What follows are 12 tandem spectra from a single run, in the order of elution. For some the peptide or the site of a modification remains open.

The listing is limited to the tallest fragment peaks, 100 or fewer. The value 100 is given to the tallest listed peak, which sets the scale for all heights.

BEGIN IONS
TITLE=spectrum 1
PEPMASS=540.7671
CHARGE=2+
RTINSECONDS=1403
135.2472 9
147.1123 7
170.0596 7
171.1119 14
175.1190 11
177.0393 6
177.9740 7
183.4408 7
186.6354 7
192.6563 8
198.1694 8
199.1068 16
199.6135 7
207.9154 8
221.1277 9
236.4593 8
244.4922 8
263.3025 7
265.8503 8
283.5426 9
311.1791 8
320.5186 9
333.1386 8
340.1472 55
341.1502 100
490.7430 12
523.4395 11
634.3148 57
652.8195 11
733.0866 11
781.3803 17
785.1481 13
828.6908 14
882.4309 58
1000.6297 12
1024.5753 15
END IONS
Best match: TPTFTTQER [0.70]
Measured neutral mass: 1079.520 Da
Assigned peaks: 171.1119 -> a2, 175.1190 -> y1, 199.1068 -> b2, 634.3148 -> y5, 781.3803 -> y6, 882.4309 -> y7

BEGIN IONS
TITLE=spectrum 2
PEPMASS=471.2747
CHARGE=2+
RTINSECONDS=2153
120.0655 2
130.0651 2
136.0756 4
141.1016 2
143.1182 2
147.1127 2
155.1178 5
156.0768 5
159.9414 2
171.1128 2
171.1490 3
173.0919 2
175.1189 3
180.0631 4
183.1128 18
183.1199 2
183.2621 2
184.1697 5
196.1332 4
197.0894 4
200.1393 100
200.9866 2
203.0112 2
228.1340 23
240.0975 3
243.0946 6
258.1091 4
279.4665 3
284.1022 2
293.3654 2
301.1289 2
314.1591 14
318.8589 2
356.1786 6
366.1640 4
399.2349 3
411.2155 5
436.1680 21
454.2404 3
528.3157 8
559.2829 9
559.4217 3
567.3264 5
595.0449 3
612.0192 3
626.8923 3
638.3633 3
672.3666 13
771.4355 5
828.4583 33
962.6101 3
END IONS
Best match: LGVIRPDAT [0.90]
Source protein: Probable GTP-binding protein EngB (engB, A0A2K8U2U4)
Measured neutral mass: 940.535 Da
Residues whose order the peaks leave open: R5-A8
Assigned peaks: 120.0655 -> y1, 143.1182 -> a2, 171.1128 -> b2, 173.0919 -> y2-H2O, 559.2829 -> y5, 672.3666 -> y6, 771.4355 -> y7, 828.4583 -> y8

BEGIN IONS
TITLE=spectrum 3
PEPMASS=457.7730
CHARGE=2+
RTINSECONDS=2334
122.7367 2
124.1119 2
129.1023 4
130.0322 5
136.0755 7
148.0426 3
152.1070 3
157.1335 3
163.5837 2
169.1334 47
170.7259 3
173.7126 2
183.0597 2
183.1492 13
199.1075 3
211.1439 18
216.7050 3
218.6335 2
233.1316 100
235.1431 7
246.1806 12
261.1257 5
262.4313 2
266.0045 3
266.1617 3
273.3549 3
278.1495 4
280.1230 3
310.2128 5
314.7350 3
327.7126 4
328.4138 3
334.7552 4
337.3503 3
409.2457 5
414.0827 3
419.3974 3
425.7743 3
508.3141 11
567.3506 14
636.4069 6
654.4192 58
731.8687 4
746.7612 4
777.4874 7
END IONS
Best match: unidentified
Measured neutral mass: 913.531 Da

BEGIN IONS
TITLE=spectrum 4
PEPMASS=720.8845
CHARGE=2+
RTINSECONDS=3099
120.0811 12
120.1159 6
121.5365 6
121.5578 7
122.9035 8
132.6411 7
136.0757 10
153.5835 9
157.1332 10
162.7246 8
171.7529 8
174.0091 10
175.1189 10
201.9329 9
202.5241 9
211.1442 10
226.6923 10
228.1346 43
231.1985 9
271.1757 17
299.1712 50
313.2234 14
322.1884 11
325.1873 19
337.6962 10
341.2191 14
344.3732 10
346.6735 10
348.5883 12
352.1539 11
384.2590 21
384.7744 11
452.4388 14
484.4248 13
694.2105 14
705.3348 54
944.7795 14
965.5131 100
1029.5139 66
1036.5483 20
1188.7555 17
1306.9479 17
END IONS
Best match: GGLIAPLNPSAQM(ox)R [0.75]
Measured neutral mass: 1439.754 Da
Assigned peaks: 175.1189 -> y1, 228.1346 -> b3, 313.2234 -> a4, 325.1873 -> internal-PLN, 341.2191 -> b4, 705.3348 -> y6, 965.5131 -> y9-CH4SO, 1029.5139 -> y9, 1036.5483 -> y10-CH4SO

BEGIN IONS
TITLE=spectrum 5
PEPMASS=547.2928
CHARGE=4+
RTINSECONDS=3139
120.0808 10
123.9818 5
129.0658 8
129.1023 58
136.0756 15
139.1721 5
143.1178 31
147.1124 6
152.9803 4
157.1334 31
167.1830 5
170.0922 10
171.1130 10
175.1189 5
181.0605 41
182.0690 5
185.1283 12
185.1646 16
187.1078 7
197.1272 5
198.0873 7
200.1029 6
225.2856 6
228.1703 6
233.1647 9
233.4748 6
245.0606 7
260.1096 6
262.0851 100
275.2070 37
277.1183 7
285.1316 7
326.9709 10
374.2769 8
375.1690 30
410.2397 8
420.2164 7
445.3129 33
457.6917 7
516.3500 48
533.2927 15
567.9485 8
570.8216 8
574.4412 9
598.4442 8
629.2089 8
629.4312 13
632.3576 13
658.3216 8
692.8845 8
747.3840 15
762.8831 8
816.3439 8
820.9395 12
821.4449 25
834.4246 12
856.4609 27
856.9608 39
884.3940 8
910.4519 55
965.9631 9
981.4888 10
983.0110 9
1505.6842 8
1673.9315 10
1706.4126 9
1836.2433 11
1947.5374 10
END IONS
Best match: not identified
Measured neutral mass: 2185.142 Da

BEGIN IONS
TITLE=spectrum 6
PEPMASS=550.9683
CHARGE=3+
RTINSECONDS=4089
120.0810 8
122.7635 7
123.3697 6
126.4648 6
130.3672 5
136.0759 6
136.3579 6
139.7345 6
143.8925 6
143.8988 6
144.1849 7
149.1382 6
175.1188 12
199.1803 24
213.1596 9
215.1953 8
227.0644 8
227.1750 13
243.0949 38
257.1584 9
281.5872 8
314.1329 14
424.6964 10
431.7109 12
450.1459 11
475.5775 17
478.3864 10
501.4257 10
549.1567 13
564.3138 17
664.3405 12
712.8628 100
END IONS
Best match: LLPTRYEVDEFLR [0.75]
Measured neutral mass: 1649.883 Da
Assigned peaks: 120.0810 -> immonium F, 136.0759 -> immonium Y, 175.1188 -> y1, 199.1803 -> a2, 227.1750 -> b2, 475.5775 -> y11³⁺, 564.3138 -> y4, 664.3405 -> y10²⁺, 712.8628 -> y11²⁺

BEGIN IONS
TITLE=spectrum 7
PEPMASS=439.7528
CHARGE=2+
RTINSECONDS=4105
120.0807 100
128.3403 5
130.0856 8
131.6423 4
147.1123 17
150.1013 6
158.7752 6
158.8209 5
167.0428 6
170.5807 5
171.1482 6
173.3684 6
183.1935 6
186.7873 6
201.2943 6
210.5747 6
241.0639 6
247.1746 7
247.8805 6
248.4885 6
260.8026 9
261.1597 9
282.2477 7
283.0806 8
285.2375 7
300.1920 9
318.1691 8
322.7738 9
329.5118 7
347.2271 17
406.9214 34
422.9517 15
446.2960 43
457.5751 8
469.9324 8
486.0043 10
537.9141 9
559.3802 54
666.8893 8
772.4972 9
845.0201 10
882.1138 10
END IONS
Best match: DGFLVSLK [0.80]
Measured neutral mass: 877.491 Da
Assigned peaks: 120.0807 -> immonium F, 130.0856 -> y1-NH3, 147.1123 -> y1, 261.1597 -> internal-FL, 300.1920 -> internal-LVS, 347.2271 -> y3, 446.2960 -> y4, 559.3802 -> y5

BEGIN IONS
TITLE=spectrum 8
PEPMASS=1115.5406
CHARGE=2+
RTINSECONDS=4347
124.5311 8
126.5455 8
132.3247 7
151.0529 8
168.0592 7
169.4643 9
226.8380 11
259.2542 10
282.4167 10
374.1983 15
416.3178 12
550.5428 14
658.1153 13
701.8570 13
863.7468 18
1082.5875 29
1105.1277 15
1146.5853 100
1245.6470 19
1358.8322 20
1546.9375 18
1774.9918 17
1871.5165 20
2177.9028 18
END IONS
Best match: ETVNGYYSAVPAIVQQTM(ox)DK [0.60]
Measured neutral mass: 2229.067 Da
Assigned peaks: 1082.5875 -> y10-CH4SO, 1146.5853 -> y10, 1245.6470 -> y11

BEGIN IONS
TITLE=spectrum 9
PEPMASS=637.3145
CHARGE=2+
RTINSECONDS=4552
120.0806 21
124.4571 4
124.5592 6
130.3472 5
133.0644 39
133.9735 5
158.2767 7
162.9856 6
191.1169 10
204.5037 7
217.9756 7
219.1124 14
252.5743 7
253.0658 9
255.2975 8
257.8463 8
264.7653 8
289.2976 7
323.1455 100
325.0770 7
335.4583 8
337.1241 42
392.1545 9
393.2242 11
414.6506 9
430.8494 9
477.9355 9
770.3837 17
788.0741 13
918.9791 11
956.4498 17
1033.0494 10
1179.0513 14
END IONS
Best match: FAVDAYVDFAR [0.80]
Measured neutral mass: 1272.614 Da
Assigned peaks: 120.0806 -> immonium F, 191.1169 -> a2, 219.1124 -> b2, 393.2242 -> y3, 770.3837 -> y6, 956.4498 -> y8

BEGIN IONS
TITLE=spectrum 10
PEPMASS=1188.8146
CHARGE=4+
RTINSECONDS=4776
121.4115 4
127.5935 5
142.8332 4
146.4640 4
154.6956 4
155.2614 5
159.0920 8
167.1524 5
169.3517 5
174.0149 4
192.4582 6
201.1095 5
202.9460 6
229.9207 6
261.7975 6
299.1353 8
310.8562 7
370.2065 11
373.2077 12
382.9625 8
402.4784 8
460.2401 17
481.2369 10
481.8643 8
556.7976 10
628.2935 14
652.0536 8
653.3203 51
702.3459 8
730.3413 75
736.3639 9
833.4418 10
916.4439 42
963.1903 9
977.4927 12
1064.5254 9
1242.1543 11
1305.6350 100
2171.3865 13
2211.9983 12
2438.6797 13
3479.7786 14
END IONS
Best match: none found
Measured neutral mass: 4751.229 Da

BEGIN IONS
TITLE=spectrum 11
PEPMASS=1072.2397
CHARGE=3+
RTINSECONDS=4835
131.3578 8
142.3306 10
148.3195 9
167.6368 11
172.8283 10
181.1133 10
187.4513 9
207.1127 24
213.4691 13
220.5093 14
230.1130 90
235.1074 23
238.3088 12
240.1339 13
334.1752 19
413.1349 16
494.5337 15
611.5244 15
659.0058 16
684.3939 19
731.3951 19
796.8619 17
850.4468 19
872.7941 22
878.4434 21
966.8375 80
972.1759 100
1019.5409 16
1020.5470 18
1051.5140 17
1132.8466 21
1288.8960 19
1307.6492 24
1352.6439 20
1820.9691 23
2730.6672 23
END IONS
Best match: unassigned
Measured neutral mass: 3213.697 Da

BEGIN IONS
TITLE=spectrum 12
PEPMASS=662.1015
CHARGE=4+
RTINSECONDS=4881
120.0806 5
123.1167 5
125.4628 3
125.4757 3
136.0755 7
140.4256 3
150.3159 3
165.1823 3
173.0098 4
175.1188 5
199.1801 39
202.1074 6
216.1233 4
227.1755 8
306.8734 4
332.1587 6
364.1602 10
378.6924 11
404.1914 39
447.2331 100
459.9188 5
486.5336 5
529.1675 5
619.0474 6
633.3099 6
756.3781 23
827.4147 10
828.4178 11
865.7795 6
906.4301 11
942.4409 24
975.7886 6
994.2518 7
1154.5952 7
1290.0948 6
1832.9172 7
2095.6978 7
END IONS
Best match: ILGGSLPEHDLPVYLVDAPEHFAR [0.90]
Source protein: Glycogen synthase (glgA, A0A2K8U6P6)
Measured neutral mass: 2644.377 Da
Residues whose order the peaks leave open: G3-Y14, L15-V16, P19-A23
Assigned peaks: 120.0806 -> immonium F, 136.0755 -> immonium Y, 175.1188 -> y1, 199.1801 -> a2, 227.1755 -> b2, 364.1602 -> internal-PEH, 378.6924 -> y6²⁺, 756.3781 -> y6, 827.4147 -> y7, 828.4178 -> y7 iso1, 942.4409 -> y8, 1154.5952 -> y10

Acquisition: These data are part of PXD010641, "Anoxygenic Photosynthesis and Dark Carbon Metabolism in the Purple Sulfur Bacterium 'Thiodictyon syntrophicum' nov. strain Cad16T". Biological source: Candidatus Thiodictyon syntrophicum str. Cad16. Purple sulfur bacterium str. Cad16T cultures were incubated in dialysis bags in the Lake Cadagno chemocline for three months. Samples were taken during day (light) and night (dark) to compare the proteome by label-free quantitative proteomics. Cleaved with trypsin. Instrument and fragmentation method: Q Exactive, HCD.